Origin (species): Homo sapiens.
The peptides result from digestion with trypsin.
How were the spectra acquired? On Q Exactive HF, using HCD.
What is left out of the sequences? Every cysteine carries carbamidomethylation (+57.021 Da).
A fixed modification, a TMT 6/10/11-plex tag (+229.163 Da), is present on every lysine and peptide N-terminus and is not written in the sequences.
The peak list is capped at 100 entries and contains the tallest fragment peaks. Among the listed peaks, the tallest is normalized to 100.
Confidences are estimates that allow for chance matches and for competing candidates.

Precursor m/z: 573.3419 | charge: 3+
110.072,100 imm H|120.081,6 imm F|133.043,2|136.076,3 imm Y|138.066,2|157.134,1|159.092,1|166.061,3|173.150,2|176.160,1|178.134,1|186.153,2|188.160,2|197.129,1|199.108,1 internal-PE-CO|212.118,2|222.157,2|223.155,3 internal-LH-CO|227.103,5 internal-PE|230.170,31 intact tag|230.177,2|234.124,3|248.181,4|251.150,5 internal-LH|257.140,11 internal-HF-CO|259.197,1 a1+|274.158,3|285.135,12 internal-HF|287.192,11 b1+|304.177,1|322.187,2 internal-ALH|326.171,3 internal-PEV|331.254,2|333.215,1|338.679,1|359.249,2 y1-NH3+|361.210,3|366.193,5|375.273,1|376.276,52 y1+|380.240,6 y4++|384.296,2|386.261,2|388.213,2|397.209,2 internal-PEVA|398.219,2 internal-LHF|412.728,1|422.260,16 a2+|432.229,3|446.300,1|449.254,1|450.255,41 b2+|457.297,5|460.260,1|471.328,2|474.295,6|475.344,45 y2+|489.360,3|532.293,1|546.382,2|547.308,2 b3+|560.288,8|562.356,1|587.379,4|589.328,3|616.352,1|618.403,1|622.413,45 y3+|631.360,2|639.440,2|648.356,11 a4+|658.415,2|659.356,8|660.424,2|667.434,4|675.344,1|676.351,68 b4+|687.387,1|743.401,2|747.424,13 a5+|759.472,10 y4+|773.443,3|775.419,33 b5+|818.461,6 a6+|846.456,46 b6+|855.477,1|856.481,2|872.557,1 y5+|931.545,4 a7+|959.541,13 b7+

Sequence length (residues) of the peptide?
11 amino acid residues.

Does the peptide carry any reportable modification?
No modifications to list.

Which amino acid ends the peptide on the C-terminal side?
K, lysine.

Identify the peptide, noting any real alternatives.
{"GYPEVALHFVK": "99%"}